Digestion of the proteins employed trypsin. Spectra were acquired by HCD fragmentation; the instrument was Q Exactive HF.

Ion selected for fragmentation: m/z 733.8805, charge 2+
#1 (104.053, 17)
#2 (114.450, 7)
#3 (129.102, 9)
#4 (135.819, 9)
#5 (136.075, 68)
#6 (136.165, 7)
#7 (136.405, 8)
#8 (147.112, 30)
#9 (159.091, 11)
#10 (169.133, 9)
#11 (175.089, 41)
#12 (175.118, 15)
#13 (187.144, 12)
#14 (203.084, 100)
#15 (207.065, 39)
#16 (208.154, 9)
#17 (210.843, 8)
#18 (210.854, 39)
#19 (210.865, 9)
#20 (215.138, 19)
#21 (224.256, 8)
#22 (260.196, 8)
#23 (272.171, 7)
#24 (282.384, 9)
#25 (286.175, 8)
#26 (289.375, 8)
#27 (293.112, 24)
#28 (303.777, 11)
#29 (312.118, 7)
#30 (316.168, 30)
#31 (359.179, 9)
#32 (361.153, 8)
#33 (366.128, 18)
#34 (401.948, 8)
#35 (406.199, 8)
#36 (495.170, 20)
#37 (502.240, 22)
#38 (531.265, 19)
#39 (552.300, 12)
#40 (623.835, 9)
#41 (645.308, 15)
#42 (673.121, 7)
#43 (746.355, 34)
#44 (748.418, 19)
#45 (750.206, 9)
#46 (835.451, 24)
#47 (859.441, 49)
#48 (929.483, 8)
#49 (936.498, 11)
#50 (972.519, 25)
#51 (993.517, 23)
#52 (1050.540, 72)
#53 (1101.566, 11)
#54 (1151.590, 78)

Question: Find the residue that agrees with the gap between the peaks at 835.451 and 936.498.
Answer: The spacing of 101.047 matches threonine (T), whose residue mass is 101.048.

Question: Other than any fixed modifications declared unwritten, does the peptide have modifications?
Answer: No.

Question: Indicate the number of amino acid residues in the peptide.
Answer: 14 residues.

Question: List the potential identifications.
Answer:
1. MALTGGTSPVEYLK, firm

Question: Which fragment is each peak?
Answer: 203.084 = b2, 1151.590 = y11, 1050.540 = y10, 136.075 = Y immonium, 175.089 = a2, 147.112 = y1, 316.168 = b3, 835.451 = y7, 293.112 = internal EY, 993.517 = y9, 215.138 = internal LT, 748.418 = y6, 104.053 = M immonium, 552.300 = y4, 187.144 = internal LT-28, 936.498 = y8, 129.102 = y1-18, 623.835 = y12-18^2+, 260.196 = y2, 286.175 = internal ALT

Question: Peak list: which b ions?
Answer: b2 and b3.

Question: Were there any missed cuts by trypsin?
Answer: No.

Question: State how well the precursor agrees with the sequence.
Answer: The calculated m/z equals 733.8816; accordingly, the error equals -1.5 ppm.

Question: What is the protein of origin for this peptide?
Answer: Cytosolic 5'-nucleotidase 1A-like isoform X1 (LOC116304153, A0A6P8IS18, Actinia tenebrosa), residues 217 to 230.